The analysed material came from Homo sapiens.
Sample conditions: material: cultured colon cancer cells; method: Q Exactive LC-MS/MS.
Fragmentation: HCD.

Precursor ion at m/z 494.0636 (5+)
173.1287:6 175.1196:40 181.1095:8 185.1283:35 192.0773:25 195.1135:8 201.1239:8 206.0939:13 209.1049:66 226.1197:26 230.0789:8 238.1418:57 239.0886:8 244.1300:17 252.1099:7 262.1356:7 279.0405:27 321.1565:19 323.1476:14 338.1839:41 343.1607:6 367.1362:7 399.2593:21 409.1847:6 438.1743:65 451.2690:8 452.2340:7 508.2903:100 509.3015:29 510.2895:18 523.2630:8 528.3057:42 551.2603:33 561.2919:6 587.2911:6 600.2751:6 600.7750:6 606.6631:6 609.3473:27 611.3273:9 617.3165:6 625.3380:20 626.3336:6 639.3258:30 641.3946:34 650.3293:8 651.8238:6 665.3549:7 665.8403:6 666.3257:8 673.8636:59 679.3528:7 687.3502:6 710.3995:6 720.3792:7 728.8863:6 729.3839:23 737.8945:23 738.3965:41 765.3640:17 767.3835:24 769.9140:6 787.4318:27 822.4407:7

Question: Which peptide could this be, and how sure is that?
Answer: AHNDLVDKVQPGDRVNVTGIYR (0.99)

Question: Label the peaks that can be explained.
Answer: int VT-CO at 173.1287, y1 at 175.1196, a2 at 181.1095, int VT at 201.1239, b2 at 209.1049, int QP at 226.1197, int ND at 230.0789, int DK at 244.1300, int HN at 252.1099, y2-NH3 at 321.1565, b3 at 323.1476, y2 at 338.1839, int NDL at 343.1607, int HND at 367.1362, b4 at 438.1743, y3 at 451.2690, y4 at 508.2903, a5 at 523.2630, b5 at 551.2603, y11++ at 625.3380, int PGDRVN at 639.3258, b6 at 650.3293, y12-NH3++ at 665.3549, y12++ at 673.8636, y13-H2O++ at 728.8863, y13-NH3++ at 729.3839, y13++ at 737.8945, y13++ isotope at 738.3965, b7 at 765.3640, y14++ at 787.4318

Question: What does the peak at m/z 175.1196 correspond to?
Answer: m/z 175.1196 is labelled y1, which refers to the last residue (R), charge 1+.

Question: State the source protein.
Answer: DNA replication licensing factor MCM4 (MCM4, P33991), residues 374 to 395.

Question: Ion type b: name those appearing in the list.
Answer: b2, b3, b4, b5, b6 and b7.